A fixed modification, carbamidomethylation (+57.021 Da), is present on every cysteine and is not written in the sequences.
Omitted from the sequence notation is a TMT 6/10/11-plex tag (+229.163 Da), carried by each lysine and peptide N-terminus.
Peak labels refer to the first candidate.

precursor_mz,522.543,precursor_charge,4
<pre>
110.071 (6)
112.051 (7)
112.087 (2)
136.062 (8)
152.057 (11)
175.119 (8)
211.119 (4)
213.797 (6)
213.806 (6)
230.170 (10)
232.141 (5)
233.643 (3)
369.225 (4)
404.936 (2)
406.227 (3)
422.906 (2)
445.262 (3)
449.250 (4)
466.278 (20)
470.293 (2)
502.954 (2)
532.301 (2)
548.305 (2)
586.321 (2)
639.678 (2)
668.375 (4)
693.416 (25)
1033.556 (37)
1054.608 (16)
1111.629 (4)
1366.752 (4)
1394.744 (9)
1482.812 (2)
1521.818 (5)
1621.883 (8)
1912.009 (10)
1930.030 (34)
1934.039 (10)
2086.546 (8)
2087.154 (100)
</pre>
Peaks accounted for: y1 +R 175.119; y3 +PP 369.225; y4 +P 466.278; y4(2+) 233.643; y6 +AR 693.416; y10 1033.556; y13(3+) +HKD 548.305; y14(3+) +N 586.321; b2 +TN 445.262; b4(2+) +HK 470.293; b5 +D 1054.608; b6 +G 1111.629; b9 +PGE 1394.744; b11 +AR 1621.883; y4-NH3 449.250; a9 1366.752; prec 2087.154; imm(H) 110.071; imm(R-NH3) 112.087; whole tag 230.170
Sequence: TNHKDGPGEARPPPR
Confidence: 99%
Modified residues: only the fixed ones
Theoretical neutral mass: 2086.1438 Da
Matched intensity: 67%
Backbone bonds with an ion: 9 of 14
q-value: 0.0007
Species: Homo sapiens
Precursor neutral mass: 2086.143 Da

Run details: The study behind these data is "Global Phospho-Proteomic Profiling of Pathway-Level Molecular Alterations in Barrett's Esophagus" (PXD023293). The specimen is from Homo sapiens. The sample: material: esophageal biopsy; multiplexed: Barrett's esophagus, paired adjacent normal and non-Barrett's control biopsies. Digestion enzyme: trypsin. Note that the instrument was Q Exactive HF-X. The peak lists were processed by MaxQuant, which moves fragments of known charge to their 1+ m/z.